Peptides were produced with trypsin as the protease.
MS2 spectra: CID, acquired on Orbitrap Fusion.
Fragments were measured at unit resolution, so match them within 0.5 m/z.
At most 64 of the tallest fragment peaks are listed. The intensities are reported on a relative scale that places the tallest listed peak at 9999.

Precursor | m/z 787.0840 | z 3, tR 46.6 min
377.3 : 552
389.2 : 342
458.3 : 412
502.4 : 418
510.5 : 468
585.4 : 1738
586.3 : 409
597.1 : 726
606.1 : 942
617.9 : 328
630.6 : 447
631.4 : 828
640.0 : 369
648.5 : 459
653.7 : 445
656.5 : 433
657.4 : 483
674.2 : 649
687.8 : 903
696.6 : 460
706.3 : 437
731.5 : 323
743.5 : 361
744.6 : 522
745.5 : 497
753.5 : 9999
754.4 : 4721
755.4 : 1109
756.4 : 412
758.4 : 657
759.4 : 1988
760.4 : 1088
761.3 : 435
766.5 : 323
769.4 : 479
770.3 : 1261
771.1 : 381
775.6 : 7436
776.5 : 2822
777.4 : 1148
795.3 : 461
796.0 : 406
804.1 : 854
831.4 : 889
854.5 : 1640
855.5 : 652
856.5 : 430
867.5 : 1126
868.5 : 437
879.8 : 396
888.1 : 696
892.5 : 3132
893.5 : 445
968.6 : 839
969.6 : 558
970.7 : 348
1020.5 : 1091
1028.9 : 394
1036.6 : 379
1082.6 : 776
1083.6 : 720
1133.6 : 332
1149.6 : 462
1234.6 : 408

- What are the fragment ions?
  585.4 -> y5, 656.5 -> y6 +A, 753.5 -> y7 +P, 377.3 -> y7++, 854.5 -> y8 +T, 968.6 -> y9 +N, 1082.6 -> y10 +N, 606.1 -> y11++ +Q, 648.5 -> b5, 1036.6 -> b8 +QPY, 1149.6 -> b9 +L, 696.6 -> b11++ +QN, 804.1 -> b13++ +NT, 888.1 -> b15++ +PA, 631.4 -> b5-NH3, 759.4 -> b6-NH3, 586.3 -> y5 isotope, 754.4 -> y7 isotope, 760.4 -> b6-NH3 isotope, 969.6 -> y9 isotope

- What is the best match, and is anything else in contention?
  QYEKVQPYLQNNTPAPAIER [99%]